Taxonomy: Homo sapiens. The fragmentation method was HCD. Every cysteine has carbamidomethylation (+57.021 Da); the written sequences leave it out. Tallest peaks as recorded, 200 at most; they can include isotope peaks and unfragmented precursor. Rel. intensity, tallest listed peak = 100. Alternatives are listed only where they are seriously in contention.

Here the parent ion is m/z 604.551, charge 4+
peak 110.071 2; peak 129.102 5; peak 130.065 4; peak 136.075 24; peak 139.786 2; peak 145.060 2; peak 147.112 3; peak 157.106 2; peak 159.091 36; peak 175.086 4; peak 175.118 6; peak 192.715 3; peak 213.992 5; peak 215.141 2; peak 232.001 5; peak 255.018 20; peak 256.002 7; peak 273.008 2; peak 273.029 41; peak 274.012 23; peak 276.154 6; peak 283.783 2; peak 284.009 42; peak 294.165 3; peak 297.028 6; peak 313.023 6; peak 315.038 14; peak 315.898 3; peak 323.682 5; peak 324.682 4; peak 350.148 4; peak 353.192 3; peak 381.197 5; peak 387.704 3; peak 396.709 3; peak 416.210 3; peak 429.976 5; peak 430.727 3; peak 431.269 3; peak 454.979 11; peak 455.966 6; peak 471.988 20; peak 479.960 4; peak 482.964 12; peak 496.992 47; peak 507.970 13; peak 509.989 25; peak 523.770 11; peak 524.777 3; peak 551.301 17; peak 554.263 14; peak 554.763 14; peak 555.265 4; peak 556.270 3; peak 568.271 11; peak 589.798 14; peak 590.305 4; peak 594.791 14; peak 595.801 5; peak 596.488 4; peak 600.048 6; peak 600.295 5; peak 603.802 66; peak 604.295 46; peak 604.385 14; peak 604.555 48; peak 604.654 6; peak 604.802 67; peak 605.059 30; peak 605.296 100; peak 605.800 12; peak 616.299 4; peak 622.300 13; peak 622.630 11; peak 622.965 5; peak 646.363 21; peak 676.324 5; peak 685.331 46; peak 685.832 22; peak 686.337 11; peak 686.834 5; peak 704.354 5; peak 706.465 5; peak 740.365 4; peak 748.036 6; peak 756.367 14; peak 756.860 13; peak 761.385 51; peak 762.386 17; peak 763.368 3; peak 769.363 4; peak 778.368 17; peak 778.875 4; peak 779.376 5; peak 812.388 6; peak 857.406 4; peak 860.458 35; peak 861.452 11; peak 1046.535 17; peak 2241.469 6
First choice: RHKEPGSGSGGGVYWVDSQQKR [very strong, 99%]
Modified residues: none; Calculated mass: 2414.1840 Da; Share of listed intensity explained: 37%; Cleavages seen: 13 of 21; Protein: Exosome complex component RRP40 (EXOSC3, Q9NQT5); Residues: 87-108; Observed mass: 2414.175 Da
Marked peaks: immonium H = 110.071 | immonium Y = 136.075 | internal GS = 145.060 | y1-H2O = 157.106 | immonium W = 159.091 | y1 = 175.118 | b4(2+) = 276.154 | b2 = 294.165 | y5(2+) = 323.682 | b5(2+) = 324.682 | internal YW = 350.148 | b6(2+) = 353.192 | y6(2+) = 381.197 | b7-H2O(2+) = 387.704 | b7(2+) = 396.709 | b8-H2O(2+) = 416.210 | y7(2+) = 430.727 | y3 = 431.269 | y8(2+) = 523.770 | b4 = 551.301 | b12(2+) = 554.263 | b12(2+) 13C = 554.763 | b12(2+) 13C2 = 555.265 | b13-H2O(2+) = 594.791 | p-H2O(4+) = 600.048 | p-NH3(4+) = 600.295 | y18(3+) = 622.300 | y18(3+) 13C = 622.630 | y18(3+) 13C2 = 622.965 | y5 = 646.363 | b14-H2O(2+) = 676.324 | b14(2+) = 685.331 | b14(2+) 13C = 685.832 | b14(2+) 13C2 = 686.337 | b14(2+) 13C3 = 686.834 | y13(2+) = 740.365 | y6 = 761.385 | y6 13C = 762.386 | b15-H2O(2+) = 769.363 | b15(2+) = 778.368 | b15(2+) 13C = 778.875 | b15(2+) 13C2 = 779.376 | y15(2+) = 812.388 | y7 = 860.458 | y8 = 1046.535